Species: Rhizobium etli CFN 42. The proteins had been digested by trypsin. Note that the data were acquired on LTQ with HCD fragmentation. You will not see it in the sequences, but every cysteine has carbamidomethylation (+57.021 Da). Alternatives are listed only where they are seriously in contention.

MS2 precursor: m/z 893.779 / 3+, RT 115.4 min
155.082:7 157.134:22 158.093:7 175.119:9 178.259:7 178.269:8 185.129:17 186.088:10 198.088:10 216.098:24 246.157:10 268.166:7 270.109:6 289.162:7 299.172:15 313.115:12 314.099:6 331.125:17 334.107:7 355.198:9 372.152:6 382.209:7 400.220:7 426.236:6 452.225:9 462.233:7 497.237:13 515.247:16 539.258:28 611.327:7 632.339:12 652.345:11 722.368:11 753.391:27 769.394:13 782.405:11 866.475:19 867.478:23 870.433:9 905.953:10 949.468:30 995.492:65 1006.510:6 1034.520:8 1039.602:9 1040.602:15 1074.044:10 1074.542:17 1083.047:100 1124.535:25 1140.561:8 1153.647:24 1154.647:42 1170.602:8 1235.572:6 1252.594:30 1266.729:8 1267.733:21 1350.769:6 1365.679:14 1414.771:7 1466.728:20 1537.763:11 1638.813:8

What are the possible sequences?
ALNTDPGISATTATLQEPEHGLSEAR
Reliability: 99%
Next best: n/a

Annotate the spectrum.
mz,ion
155.082,internal PG
157.134,a2
158.093,y1-NH3
175.119,y1
185.129,b2
198.088,internal NT-H2O
216.098,internal NT
246.157,y2
268.166,internal PGI
270.109,internal DPG
299.172,b3
313.115,internal NTD-H2O
331.125,internal NTD
355.198,internal PGIS
382.209,b4-H2O
400.220,b4
426.236,internal PGISA
462.233,y4
497.237,b5-H2O
515.247,b5
632.339,y6
769.394,y7
782.405,b8
870.433,y16 2+
905.953,y17 2+
949.468,y18 2+
995.492,y9
1034.520,y20 2+
1074.044,y21-H2O 2+
1074.542,y21-NH3 2+
1083.047,y21 2+
1124.535,y10
1140.561,y22 2+
1235.572,y11-NH3
1252.594,y11
1365.679,y12
1466.728,y13
1537.763,y14
1638.813,y15

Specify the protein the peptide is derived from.
Trehalosemaltose utilization protein (thuAch, Q2K566), residues 35 to 60.